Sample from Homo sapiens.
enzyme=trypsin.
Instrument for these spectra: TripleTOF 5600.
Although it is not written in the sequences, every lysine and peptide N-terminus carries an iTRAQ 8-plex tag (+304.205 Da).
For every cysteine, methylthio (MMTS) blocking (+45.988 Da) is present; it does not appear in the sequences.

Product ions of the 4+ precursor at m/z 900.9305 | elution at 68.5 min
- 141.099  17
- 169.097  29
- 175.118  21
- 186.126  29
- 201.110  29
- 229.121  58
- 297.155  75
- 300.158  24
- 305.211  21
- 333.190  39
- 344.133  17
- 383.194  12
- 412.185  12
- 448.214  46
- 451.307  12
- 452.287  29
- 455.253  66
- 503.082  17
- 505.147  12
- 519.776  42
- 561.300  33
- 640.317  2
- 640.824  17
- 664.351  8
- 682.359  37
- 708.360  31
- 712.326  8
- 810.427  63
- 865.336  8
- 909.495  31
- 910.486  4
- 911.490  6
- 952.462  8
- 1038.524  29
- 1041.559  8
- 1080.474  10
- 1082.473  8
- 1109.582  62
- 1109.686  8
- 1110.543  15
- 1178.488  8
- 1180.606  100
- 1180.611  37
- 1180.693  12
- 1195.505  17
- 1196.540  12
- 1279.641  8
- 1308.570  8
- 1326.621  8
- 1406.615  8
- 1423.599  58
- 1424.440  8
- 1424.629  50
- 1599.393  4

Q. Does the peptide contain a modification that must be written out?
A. No, nothing to report.

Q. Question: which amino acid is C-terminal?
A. Arginine, symbol R.

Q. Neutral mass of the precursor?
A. With 1.00728 as the proton mass, (m/z − 1.00728) × 4 = 3599.693 Da.

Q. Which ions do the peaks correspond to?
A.
y1 +R 175.12
y3 +AS 333.19
y4 +D 448.21
y5 +I 561.30
y6 +F 708.36
y9 +ENE 1080.47
y10 +D 1195.51
y12 +PM 1423.60
b1 +F 452.29
b3 +TE 682.36
b4 +Q 810.43
b5 +V 909.50
b6 +E 1038.52
b7 +A 1109.58
b8 +A 1180.61
y10-NH3 1178.49
y11-H2O 1308.57
y12-NH3 1406.62
b3-H2O 664.35
internal-PA 169.10
internal-PAQ 297.16
intact tag 305.21

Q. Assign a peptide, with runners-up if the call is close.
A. FTEQVEAAVEALSSDPAQPMDENEFIDASR [99%]